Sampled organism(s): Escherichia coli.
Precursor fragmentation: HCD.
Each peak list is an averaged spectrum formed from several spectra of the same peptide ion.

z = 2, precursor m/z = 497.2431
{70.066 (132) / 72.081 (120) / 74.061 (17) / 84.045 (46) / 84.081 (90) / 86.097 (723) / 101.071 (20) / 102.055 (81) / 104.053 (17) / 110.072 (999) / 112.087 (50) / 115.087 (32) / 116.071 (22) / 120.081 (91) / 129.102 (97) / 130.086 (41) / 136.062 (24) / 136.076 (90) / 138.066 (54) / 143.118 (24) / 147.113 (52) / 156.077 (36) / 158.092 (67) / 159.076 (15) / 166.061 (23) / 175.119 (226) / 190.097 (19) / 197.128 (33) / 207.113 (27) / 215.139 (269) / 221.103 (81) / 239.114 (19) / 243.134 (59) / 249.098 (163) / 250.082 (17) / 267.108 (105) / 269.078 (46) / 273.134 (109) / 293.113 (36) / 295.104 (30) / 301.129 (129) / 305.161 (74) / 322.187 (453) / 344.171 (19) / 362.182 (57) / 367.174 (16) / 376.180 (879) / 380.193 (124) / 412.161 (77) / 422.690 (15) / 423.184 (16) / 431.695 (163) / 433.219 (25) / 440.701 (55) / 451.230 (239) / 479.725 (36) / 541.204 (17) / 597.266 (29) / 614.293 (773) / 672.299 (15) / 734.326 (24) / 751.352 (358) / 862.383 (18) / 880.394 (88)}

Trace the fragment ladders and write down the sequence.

The precursor, m/z 497.2431 with charge state 2+, has neutral mass 992.472 Da.

The y series goes from the C-terminus, and its starting value is water plus a proton (19.018):
y1 175.119: +156.101 = R
y2 322.187: +147.068 = F
y3 451.230: +129.043 = E
y4 614.293: +163.063 = Y
y5 751.352: +137.059 = H
y6 880.394: +129.042 = E
Subtract the last y ion from the whole peptide (MH+): 113.08 = L/I

With a proton (1.007) as the starting point, the b ladder from the N-terminus reads:
b2 243.134: +242.127 = possibly E + L/I, or K + N (order not shown)
b3 380.193: +137.059 = H
b5 672.299: +292.106 = possibly E + Y (order not shown)
Subtract the last b ion from the whole peptide (MH+, less water): 303.17 = possibly F + R (order not shown)

Match: LEHYEFR, calculated mass 992.472 Da. The ladders do not distinguish L from I.

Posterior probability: 99%
Assigned peaks: 84.045 (immonium E-H2O), 86.097 (immonium L/I), 102.055 (immonium E), 110.072 (immonium H), 112.087 (immonium R-NH3), 120.081 (immonium F), 136.076 (immonium Y), 158.092 (y1-NH3), 175.119 (y1), 215.139 (a2), 239.114 (int(EH-CO)), 243.134 (b2), 249.098 (int(EH-H2O)), 267.108 (int(EH)), 273.134 (int(HY-CO)), 293.113 (int(YE)), 301.129 (int(HY)), 305.161 (y2-NH3), 322.187 (y2), 362.182 (b3-H2O), 367.174 (y5-H2O^2), 376.180 (y5^2), 380.193 (b3), 431.695 (y6-H2O^2), 433.219 (y3-H2O), 440.701 (y6^2), 451.230 (y3), 597.266 (y4-NH3), 614.293 (y4), 672.299 (b5), 734.326 (y5-NH3), 751.352 (y5), 862.383 (y6-H2O), 880.394 (y6)